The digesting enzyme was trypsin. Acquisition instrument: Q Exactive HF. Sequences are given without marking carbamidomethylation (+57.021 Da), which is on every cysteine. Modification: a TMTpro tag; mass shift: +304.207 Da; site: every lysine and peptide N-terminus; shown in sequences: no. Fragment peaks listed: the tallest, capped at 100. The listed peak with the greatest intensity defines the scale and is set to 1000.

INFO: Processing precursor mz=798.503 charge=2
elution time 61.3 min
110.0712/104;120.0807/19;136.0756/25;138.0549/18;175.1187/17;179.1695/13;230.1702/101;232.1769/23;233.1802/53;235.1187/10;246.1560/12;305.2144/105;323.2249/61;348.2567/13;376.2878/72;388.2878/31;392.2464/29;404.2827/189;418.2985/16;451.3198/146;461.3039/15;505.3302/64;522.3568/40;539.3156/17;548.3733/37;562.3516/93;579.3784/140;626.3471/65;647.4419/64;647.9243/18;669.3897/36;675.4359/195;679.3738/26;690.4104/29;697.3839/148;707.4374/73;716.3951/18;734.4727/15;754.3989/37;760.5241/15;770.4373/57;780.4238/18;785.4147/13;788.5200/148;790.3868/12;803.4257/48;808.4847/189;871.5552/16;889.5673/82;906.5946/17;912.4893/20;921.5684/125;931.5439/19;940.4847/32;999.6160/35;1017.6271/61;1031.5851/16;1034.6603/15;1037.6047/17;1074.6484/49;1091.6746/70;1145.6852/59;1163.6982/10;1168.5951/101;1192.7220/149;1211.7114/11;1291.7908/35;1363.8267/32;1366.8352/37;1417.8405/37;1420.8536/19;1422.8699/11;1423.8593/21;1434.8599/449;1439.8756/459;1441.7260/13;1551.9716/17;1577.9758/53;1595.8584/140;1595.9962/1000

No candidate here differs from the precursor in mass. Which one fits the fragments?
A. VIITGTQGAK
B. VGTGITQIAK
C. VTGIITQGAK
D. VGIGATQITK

The answer is C, VTGIITQGAK.

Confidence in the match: secure
Assignments:
451.3198 → y1 +K
522.3568 → y2 +A
579.3784 → y3 +G
707.4374 → y4 +Q
808.4847 → y5 +T
921.5684 → y6 +I
1034.6603 → y7 +I
1091.6746 → y8 +G
1192.7220 → y9 +T
404.2827 → b1 +V
505.3302 → b2 +T
562.3516 → b3 +G
675.4359 → b4 +I
788.5200 → b5 +I
889.5673 → b6 +T
1017.6271 → b7 +Q
1074.6484 → b8 +G
1145.6852 → b9 +A
690.4104 → y4-NH3
871.5552 → b6-H2O
999.6160 → b7-H2O
376.2878 → a1
647.4419 → a4
760.5241 → a5
1595.9962 → p
305.2144 → whole tag